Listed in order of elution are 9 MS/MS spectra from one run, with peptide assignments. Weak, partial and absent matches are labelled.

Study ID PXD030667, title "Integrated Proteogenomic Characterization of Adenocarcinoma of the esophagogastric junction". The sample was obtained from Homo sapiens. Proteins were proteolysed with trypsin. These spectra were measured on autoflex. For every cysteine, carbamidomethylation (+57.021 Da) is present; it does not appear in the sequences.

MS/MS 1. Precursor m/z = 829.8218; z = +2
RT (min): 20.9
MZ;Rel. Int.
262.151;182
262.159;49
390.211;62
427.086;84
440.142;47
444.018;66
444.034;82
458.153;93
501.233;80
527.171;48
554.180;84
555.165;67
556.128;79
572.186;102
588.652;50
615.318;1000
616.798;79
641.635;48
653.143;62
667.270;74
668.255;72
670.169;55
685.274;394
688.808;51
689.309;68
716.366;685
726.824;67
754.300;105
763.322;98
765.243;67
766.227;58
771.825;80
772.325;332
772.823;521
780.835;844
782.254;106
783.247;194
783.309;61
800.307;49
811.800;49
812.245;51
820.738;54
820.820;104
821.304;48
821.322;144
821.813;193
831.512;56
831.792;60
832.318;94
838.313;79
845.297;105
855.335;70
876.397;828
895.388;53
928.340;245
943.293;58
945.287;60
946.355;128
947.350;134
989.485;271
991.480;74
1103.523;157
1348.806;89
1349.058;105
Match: S(+79.97)DGSENLCTPQQSR 0.65 / SDGS(+79.97)ENLCTPQQSR 0.35
Organism: Homo sapiens | Neutral mass: 1657.629 Da
Fragment annotation for the first candidate: y(2) = 262.151, y(3) = 390.211, y(5) = 615.318, y(6) = 716.366, y(7) = 876.397, y(8) = 989.485, y(9) = 1103.523, y(10)²⁺ = 616.798, y(12)²⁺ = 688.808, b(4) = 427.086, b(5) = 556.128, b(6) = 670.169, b(7) = 783.247, b(8) = 943.293, y(4)-NH3 = 501.233, b(5)-H3PO4 = 458.153, b(6)-H3PO4 = 572.186, b(6)-NH3 = 653.143, b(7)-H3PO4 = 685.274, b(7)-H2O = 765.243, b(7)-NH3 = 766.227, b(8)-H3PO4 = 845.297, b(9)-H3PO4 = 946.355, prec-H3PO4²⁺ = 780.835, prec-H2O²⁺ = 820.820, prec-NH3²⁺ = 821.322, y(12)²⁺ iso1 = 689.309, b(9)-H3PO4 iso1 = 947.350

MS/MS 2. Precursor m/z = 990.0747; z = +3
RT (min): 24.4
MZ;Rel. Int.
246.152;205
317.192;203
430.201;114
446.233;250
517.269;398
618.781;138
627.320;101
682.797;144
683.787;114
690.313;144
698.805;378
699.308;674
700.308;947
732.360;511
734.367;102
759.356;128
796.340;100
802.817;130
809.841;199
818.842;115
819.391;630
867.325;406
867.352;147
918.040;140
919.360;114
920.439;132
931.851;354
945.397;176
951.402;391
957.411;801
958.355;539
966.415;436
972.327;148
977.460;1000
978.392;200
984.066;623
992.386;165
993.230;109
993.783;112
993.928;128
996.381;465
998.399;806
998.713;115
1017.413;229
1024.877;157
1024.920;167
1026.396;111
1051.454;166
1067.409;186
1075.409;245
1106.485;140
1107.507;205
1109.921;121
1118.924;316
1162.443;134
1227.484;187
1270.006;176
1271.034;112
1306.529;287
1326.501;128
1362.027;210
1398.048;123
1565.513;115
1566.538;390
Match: S(+79.97)EAAAPHTDAGGGLSSDEEEGTSSQAEAAR 0.35 / SEAAAPHTDAGGGLSS(+79.97)DEEEGTSSQAEAAR 0.25 / SEAAAPHTDAGGGLS(+79.97)SDEEEGTSSQAEAAR 0.20 / SEAAAPHT(+79.97)DAGGGLSSDEEEGTSSQAEAAR 0.05
Organism: Homo sapiens | Neutral mass: 2967.202 Da
Fragment annotation for the first candidate: y(2) = 246.152, y(3) = 317.192, y(4) = 446.233, y(5) = 517.269, y(7) = 732.360, y(8) = 819.391, y(9) = 920.439, y(10) = 977.460, y(13)²⁺ = 682.797, b(17)²⁺ = 802.817, b(18)²⁺ = 867.325, b(19)²⁺ = 931.851, b(20)²⁺ = 996.381, b(21)²⁺ = 1024.877, b(22)²⁺ = 1075.409, b(23)²⁺ = 1118.924, b(24)²⁺ = 1162.443, b(27)²⁺ = 1326.501, b(28)²⁺ = 1362.027, y(6)-H2O = 627.320, b(23)-H2O²⁺ = 1109.921, prec-H3PO4³⁺ = 957.411, prec-H2O³⁺ = 984.066

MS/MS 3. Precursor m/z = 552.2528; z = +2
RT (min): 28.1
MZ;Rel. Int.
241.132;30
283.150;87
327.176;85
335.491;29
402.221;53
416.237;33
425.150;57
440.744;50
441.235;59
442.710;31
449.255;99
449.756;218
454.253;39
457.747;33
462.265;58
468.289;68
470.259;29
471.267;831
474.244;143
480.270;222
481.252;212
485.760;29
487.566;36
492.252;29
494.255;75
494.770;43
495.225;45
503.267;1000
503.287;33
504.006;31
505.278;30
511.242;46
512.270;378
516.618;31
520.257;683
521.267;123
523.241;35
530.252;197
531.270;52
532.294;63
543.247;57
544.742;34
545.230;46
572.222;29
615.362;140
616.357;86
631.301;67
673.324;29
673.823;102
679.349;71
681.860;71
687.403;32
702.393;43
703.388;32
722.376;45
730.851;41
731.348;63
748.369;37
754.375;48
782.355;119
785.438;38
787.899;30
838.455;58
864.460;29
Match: RTS(+79.97)FPLM(+15.99)R 0.85 / RT(+79.97)SFPLM(+15.99)R 0.10
Monoisotopic mass: 1102.4995 Da | Organism: Homo sapiens | Neutral mass: 1102.491 Da
Fragment annotation for the first candidate: y(4) = 532.294, y(5) = 679.349, b(3) = 425.150, b(4) = 572.222, b(6) = 782.355, y(4)-CH4SO = 468.289, y(5)-CH4SO = 615.362, y(6)-H3PO4 = 748.369, b(2)-NH3 = 241.132, b(3)-H3PO4 = 327.176, b(4)-H3PO4 = 474.244, prec-H3PO4²⁺ = 503.267, prec-CH4SO²⁺ = 520.257, prec-H2O²⁺ = 543.247

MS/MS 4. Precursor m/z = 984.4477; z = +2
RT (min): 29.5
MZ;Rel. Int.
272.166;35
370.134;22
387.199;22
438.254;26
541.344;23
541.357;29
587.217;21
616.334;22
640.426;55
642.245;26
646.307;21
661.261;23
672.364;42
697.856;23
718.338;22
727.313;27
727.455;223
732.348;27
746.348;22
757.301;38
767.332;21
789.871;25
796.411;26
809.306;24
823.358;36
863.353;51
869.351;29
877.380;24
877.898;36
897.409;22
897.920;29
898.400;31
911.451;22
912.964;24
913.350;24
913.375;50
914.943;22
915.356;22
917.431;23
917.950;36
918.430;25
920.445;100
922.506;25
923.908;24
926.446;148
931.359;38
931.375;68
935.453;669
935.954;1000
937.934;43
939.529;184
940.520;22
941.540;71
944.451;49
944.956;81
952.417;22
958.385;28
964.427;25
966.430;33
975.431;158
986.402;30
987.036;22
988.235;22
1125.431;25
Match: SSSQSGSGPSS(+79.97)PDSVLRPR 0.75 / SSSQSGSGPS(+79.97)SPDSVLRPR 0.05 / none of these 0.20
Organism: Homo sapiens | Neutral mass: 1966.881 Da
Fragment annotation for the first candidate: y(4) = 541.357, y(5) = 640.426, y(6) = 727.455, y(8) = 939.529, y(14)²⁺ = 746.348, y(15)²⁺ = 789.871, y(17)²⁺ = 897.409, y(8)-NH3 = 922.506, b(9)-H2O = 757.301, b(11)-H3PO4 = 931.375, prec-H3PO4²⁺ = 935.453, prec-H2O²⁺ = 975.431, prec-H3PO4²⁺ iso1 = 935.954

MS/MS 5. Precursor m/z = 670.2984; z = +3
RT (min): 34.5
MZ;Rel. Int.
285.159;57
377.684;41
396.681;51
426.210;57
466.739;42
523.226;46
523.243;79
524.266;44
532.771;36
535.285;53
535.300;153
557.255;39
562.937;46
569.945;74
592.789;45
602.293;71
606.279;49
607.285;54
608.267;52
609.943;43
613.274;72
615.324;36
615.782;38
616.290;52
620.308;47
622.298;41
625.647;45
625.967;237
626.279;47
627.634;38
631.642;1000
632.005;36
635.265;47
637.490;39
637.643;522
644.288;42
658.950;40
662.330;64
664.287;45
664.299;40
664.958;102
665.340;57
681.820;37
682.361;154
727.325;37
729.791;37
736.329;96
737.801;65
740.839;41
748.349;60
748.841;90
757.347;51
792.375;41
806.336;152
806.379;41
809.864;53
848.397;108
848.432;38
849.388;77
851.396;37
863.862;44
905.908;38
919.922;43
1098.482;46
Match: GNLLHFPSS(+79.97)QGEEEKEK 0.75 / GNLLHFPS(+79.97)SQGEEEKEK 0.15
Organism: Homo sapiens | Neutral mass: 2007.873 Da
Fragment annotation for the first candidate: y(5) = 662.330, y(7) = 848.397, y(11)²⁺ = 664.287, y(12)²⁺ = 737.801, y(13)²⁺ = 806.336, b(3) = 285.159, b(5) = 535.300, b(6) = 682.361, y(9)-H3PO4²⁺ = 523.243, y(13)-H3PO4²⁺ = 757.347, b(6)-NH3 = 665.340, b(8)-H2O = 848.432, prec-H3PO4³⁺ = 637.643, prec-H2O³⁺ = 664.299

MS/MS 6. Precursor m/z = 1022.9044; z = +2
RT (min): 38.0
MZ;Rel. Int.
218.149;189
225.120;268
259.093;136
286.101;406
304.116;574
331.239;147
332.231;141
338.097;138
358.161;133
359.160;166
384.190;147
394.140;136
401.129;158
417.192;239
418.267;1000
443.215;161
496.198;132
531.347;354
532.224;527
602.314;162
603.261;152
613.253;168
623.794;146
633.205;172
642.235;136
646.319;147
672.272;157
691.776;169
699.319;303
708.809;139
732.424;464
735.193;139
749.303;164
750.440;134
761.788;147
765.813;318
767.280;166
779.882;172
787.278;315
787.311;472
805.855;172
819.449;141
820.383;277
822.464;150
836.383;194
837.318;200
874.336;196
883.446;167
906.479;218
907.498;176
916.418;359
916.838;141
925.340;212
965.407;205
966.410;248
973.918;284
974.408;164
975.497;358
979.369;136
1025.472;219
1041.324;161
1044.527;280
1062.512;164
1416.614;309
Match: SSELDAS(+79.97)DSS(+79.97)SSSNLSLAK 0.70 / SSELDAS(+79.97)DS(+79.97)SSSSNLSLAK 0.10 / SSELDAS(+79.97)DSSS(+79.97)SSNLSLAK 0.10 / SSELDASDS(+79.97)S(+79.97)SSSNLSLAK 0.05
Organism: Homo sapiens | Neutral mass: 2043.794 Da
Fragment annotation for the first candidate: y(2) = 218.149, y(3) = 331.239, y(4) = 418.267, y(5) = 531.347, y(7) = 732.424, y(8) = 819.449, y(9) = 906.479, y(18)²⁺ = 979.369, b(3) = 304.116, b(4) = 417.192, b(5) = 532.224, b(6) = 603.261, y(10)-H3PO4 = 975.497, y(15)-H3PO4²⁺ = 765.813, b(3)-H2O = 286.101, b(7)-H3PO4 = 672.272, b(8)-H3PO4 = 787.311, b(9)-H3PO4 = 874.336, b(10)-H3PO4 = 1041.324, prec-H3PO4²⁺ = 973.918, internal ELD = 358.161

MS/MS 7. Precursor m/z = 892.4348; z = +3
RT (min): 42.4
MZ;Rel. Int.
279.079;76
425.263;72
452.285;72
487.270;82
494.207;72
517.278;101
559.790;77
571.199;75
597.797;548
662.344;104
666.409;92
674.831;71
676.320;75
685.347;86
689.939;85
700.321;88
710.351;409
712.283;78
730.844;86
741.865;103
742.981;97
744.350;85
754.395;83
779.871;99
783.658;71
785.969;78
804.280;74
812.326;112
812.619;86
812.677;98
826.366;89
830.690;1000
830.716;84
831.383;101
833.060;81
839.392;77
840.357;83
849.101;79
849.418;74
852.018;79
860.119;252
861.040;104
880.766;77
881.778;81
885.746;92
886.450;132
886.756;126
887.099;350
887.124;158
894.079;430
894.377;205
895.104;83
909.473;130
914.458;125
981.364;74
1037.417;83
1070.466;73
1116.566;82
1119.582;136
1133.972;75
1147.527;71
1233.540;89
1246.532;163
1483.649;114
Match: HS(+79.97)PLSSGISTPVTNVSPMHLQHIR 0.30 / HSPLSSGISTPVTNVS(+79.97)PMHLQHIR 0.10 / HSPLS(+79.97)SGISTPVTNVSPMHLQHIR 0.05 / HSPLSSGIST(+79.97)PVTNVSPMHLQHIR 0.05 / none of these 0.50
Neutral mass: 2674.283 Da
Fragment annotation for the first candidate: y(3) = 425.263, y(5) = 666.409, y(9)²⁺ = 559.790, prec-H2O³⁺ = 886.450, prec-NH3³⁺ = 886.756

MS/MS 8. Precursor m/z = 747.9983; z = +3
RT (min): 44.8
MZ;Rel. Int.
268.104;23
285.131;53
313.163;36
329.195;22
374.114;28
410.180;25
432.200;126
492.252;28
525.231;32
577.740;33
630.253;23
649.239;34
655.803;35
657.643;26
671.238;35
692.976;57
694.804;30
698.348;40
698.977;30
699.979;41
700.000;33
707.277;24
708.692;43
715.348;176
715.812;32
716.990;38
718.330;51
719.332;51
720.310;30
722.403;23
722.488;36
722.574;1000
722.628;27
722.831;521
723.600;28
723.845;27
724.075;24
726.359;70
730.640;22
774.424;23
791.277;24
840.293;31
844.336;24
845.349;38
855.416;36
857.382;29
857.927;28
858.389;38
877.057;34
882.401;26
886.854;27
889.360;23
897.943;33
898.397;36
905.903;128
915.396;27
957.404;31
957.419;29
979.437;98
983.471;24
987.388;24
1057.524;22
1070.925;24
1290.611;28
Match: FHFPPLDTHS(+79.97)PTNDVQPGR 0.80 / FHFPPLDT(+79.97)HSPTNDVQPGR 0.05 / none of these 0.15
Organism: Homo sapiens | Neutral mass: 2240.973 Da
Fragment annotation for the first candidate: y(3) = 329.195, y(9)²⁺ = 492.252, y(12)²⁺ = 694.804, y(15)²⁺ = 857.382, y(16)²⁺ = 905.903, y(17)²⁺ = 979.437, b(2) = 285.131, b(3) = 432.200, b(16)²⁺ = 957.419, y(12)-H3PO4 = 1290.611, b(12)-H2O²⁺ = 720.310, prec-H3PO4³⁺ = 715.348

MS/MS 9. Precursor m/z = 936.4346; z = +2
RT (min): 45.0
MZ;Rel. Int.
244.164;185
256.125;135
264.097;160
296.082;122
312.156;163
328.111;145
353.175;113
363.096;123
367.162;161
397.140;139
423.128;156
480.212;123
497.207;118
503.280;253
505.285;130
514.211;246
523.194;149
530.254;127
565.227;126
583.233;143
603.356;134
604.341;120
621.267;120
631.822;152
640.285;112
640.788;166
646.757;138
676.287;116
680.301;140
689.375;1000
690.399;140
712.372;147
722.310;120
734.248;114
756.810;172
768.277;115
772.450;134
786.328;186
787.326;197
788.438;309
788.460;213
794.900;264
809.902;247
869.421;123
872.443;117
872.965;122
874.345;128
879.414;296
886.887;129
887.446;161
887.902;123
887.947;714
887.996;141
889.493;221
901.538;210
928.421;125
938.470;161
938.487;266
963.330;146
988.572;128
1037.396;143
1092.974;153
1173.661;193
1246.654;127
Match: S(+79.97)VSEESANSLVSVGVEAK 0.60 / SVS(+79.97)EESANSLVSVGVEAK 0.20 / SVSEES(+79.97)ANSLVSVGVEAK 0.10
Organism: Homo sapiens | Neutral mass: 1870.855 Da
Fragment annotation for the first candidate: y(5) = 503.280, y(7) = 689.375, y(8) = 788.460, y(9) = 901.538, y(10) = 988.572, y(12) = 1173.661, y(16)-NH3²⁺ = 794.900, b(3)-H3PO4 = 256.125, b(5)-H3PO4 = 514.211, b(8)-H3PO4 = 786.328, prec-H3PO4²⁺ = 887.446